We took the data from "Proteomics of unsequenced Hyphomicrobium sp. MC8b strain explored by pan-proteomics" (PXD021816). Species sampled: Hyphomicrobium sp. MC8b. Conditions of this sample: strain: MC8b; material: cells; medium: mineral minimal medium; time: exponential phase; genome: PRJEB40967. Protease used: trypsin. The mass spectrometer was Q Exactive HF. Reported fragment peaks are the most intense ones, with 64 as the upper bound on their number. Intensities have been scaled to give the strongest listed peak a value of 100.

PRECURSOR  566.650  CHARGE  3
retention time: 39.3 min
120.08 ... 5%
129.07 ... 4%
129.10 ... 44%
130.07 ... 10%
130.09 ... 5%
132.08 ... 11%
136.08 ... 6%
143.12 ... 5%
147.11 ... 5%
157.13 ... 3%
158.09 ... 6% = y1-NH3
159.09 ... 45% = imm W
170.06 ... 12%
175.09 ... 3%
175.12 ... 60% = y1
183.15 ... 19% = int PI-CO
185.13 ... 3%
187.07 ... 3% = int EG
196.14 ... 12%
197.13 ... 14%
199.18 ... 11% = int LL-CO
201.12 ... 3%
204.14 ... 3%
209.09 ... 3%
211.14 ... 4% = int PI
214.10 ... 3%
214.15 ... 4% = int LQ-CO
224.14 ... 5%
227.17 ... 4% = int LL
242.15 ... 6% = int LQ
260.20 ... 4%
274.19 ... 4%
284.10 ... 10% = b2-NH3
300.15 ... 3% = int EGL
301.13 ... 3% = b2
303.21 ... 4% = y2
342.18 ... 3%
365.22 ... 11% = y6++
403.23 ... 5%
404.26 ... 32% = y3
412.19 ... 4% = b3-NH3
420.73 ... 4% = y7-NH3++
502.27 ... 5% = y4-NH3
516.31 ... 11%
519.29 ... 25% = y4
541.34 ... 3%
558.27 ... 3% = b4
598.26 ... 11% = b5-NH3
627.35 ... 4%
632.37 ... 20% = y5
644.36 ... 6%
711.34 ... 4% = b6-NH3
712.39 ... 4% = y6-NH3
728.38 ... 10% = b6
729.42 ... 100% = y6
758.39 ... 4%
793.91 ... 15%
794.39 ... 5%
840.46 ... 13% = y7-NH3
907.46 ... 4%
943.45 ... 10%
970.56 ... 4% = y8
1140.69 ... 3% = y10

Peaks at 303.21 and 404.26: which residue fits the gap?
A residue mass of 101.05, that of threonine (T), matches the observed gap of 101.05.

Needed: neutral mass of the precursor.
1696.928 Da, which is the difference m/z − 1.00728 multiplied by 3.

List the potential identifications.
WNKEGLLQPIDTKR, 0.99

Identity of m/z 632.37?
At m/z 632.37 the ion is y5, which denotes the last 5 residues (IDTKR), charge 1+.